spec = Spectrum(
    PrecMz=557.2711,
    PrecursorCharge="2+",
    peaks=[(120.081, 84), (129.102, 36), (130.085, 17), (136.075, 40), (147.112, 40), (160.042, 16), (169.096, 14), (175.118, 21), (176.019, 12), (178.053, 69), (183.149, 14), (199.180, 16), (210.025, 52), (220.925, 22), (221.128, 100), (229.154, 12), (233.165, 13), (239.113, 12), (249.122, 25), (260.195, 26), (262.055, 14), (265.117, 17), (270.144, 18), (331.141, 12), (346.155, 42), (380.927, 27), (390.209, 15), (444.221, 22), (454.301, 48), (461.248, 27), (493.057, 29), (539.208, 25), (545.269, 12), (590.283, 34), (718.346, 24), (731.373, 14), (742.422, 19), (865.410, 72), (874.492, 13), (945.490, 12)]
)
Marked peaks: 175.118 [y1 +R], 390.209 [y4 +AGS], 461.248 [y5 +A], 590.283 [y6 +E], 718.346 [y7 +Q], 865.410 [y8 +F], 249.122 [b2 +TF], 444.221 [y5-NH3], 221.128 [a2], 120.081 [imm. F]
Shortlist:
#1 TFFQEAAGSR (prob. 99%)
Modifications: none; Calculated monoisotopic mass: 1112.5251 Da; Error: +2.3 ppm; Explained intensity: 37%; From protein: Collagen alpha-4(VI) chain (Col6a4, A2AX52); Taxon: Mus musculus; Residues the ladder does not order: T1-F2, A7-S9

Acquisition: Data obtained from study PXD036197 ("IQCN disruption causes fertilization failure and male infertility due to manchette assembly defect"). The sample material stems from Mus musculus. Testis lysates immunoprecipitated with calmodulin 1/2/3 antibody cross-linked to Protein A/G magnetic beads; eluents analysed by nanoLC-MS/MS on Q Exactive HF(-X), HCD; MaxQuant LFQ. Recorded for this sample: strain: C57BL/6J; material: testis; time: 8 weeks of age; extract: calmodulin immunoprecipitation eluate. Digestion enzyme: trypsin. Which instrument? Q Exactive HF. These are deconvoluted peaks, so an ion of higher charge, the precursor included, can appear at its 1+ m/z.